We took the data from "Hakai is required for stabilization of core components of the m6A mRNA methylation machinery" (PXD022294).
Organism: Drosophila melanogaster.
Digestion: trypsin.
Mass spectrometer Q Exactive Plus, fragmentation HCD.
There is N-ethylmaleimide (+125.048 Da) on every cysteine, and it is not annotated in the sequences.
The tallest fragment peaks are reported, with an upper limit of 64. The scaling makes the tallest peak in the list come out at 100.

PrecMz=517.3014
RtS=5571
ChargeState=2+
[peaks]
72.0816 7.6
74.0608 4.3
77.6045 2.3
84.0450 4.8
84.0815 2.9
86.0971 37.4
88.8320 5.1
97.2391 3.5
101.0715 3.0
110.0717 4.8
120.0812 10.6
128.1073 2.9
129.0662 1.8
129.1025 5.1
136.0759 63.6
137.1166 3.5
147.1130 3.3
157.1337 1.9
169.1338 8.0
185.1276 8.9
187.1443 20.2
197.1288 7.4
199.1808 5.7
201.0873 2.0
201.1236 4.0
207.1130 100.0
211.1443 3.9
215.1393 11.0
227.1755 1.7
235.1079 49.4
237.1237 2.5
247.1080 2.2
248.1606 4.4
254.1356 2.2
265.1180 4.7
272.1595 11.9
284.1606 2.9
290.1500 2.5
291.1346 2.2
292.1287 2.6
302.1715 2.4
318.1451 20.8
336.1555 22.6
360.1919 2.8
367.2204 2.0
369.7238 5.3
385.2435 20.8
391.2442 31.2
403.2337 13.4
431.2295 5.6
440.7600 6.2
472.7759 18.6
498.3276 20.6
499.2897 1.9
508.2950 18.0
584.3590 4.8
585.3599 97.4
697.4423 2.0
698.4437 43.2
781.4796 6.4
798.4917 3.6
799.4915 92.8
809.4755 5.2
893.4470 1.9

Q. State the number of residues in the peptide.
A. 9 residues long.

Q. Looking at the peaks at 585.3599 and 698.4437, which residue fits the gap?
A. The observed gap, 113.0838, agrees with the residue mass of leucine or isoleucine (L/I), 113.0841.

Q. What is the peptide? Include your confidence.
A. {"AYTLSILSR[Label:13C(6)15N(4)]": 0.99}

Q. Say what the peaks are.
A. T immonium (74.0608) | L/I immonium (86.0971) | Y immonium (136.0759) | y1 (185.1276) | int. TL-CO (187.1443) | int. TL-H2O (197.1288) | int. IL-CO (199.1808) | int. LS (201.1236) | a2 (207.1130) | int. TL (215.1393) | int. IL (227.1755) | b2 (235.1079) | int. YT-CO (237.1237) | int. YT-H2O (247.1080) | int. YT (265.1180) | y2 (272.1595) | int. TLS-H2O (284.1606) | int. TLS (302.1715) | b3-H2O (318.1451) | b3 (336.1555) | y3 (385.2435) | y7-H2O²⁺ (391.2442) | b4-H2O (431.2295) | y8-H2O²⁺ (472.7759) | y4 (498.3276) | precursor-H2O²⁺ (508.2950) | y5 (585.3599) | y6 (698.4437) | y7-H2O (781.4796) | y7 (799.4915)